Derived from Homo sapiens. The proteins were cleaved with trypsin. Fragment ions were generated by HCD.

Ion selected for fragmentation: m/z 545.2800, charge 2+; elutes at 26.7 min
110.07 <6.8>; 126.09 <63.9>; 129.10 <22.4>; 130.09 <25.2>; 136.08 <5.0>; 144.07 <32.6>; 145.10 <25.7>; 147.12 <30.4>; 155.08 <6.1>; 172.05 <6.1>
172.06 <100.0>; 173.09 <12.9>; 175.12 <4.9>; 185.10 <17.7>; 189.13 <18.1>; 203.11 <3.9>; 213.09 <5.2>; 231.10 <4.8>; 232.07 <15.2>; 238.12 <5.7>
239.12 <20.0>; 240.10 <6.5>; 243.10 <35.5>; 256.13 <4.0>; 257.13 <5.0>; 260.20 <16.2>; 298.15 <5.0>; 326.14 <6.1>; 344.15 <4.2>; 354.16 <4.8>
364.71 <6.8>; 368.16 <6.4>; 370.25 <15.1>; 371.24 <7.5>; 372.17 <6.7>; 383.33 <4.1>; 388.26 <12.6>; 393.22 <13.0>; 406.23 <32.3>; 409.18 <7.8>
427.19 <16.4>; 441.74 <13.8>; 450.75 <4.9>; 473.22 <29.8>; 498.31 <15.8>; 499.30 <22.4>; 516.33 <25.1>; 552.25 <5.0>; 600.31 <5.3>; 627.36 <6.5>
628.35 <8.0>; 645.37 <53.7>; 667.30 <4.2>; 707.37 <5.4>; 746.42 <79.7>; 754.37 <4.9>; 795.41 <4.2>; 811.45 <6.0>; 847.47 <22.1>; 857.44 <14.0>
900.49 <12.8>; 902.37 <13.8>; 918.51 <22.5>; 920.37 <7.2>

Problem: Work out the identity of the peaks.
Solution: {"147.12": "y1 +K", "260.20": "y2 +L", "388.26": "y3 +Q", "516.33": "y4 +Q", "645.37": "y5 +E", "746.42": "y6 +T", "847.47": "y7 +T", "918.51": "y8 +A", "172.06": "b1 +(+42.01)-E", "243.10": "b2 +A", "129.10": "y1-H2O", "130.09": "y1-NH3", "370.25": "y3-H2O", "371.24": "y3-NH3", "498.31": "y4-H2O", "499.30": "y4-NH3", "627.36": "y5-H2O", "364.71": "y6-H2O^2+", "900.49": "y8-H2O", "450.75": "y8-H2O^2+", "326.14": "b3-H2O", "427.19": "b4-H2O", "144.07": "a1", "145.10": "internal AT-CO", "155.08": "internal AT-H2O", "173.09": "internal AT", "185.10": "internal TT-H2O", "203.11": "internal TT", "213.09": "internal TE-H2O", "231.10": "internal TE", "257.13": "internal QQ"}

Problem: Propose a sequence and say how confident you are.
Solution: (+42.01)-EATTEQQLK
Reliability: 0.99
Also possible: none close

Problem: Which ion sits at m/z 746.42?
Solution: Ion y6 is the peak at m/z 746.42: the last 6 residues (TEQQLK), charge 1+.